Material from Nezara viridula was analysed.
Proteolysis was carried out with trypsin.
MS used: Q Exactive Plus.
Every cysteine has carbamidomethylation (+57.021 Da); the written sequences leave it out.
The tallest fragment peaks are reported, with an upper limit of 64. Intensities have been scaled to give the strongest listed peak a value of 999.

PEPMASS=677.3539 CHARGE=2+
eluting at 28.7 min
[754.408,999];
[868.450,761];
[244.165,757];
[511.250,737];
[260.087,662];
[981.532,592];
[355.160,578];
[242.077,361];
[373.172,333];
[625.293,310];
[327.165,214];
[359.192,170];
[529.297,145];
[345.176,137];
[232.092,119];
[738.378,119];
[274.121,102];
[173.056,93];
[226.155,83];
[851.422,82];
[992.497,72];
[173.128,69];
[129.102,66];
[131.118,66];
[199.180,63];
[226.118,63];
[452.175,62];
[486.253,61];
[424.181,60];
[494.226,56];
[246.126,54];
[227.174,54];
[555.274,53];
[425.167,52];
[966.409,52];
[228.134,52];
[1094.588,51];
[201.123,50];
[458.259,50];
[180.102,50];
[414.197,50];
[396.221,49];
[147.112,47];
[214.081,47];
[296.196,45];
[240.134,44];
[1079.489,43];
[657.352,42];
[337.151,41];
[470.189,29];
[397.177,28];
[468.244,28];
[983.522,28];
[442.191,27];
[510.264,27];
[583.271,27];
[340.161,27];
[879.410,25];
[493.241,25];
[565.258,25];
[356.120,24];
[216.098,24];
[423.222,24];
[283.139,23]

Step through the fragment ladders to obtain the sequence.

The precursor has m/z 677.3539 and charge 2+, which gives a neutral mass of 1352.693 Da.

From the C-terminus, the y series, with water plus one proton (19.018) as its origin:
y1 147.112: +128.094 = K
y2 244.165: +97.053 = P
y3 359.192: +115.027 = D
y5 529.297: +170.105 = a gap, perhaps A + V, or G + L/I
y6 657.352: +128.055 = Q
y7 754.408: +97.056 = P
y8 868.450: +114.042 = N
y9 981.532: +113.082 = L/I
Gap from the last y ion to MH+: 372.17 = a mass that would fit W + W

b series from the N-terminal end, starting value H+ (1.007):
b2 173.056: +172.049 = a gap, perhaps D + G
b3 260.087: +87.031 = S
b4 373.172: +113.085 = L/I
b5 486.253: +113.081 = L/I

What the steps support is <172.049>SLLNPQ<170.105>DPK; they leave the rest open. Any L could be I.

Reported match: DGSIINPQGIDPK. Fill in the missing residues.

- DG: calculated 172.048, observed 172.049
- GI: calculated 170.106, observed 170.105
The whole peptide comes to 1352.694 Da, against 1352.693 measured.

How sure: near certain
What each peak is: y1-H2O at 129.102, y1 at 147.112, b2 at 173.056, internal SI-CO at 173.128, internal II-CO at 199.180, internal SI at 201.123, internal PQ at 226.118, y2-H2O at 226.155, internal II at 227.174, internal IN at 228.134, a3 at 232.092, b3-H2O at 242.077, y2 at 244.165, b3 at 260.087, internal PQG at 283.139, internal NPQ at 340.161, a4 at 345.176, b4-H2O at 355.160, y3 at 359.192, b4 at 373.172, internal PQGI at 396.221, internal QGID at 414.197, a5 at 458.259, b5-H2O at 468.244, b5 at 486.253, internal PQGID at 511.250, y5 at 529.297, b6-NH3 at 583.271, y6 at 657.352, y7 at 754.408, y8-NH3 at 851.422, y8 at 868.450, y9 at 981.532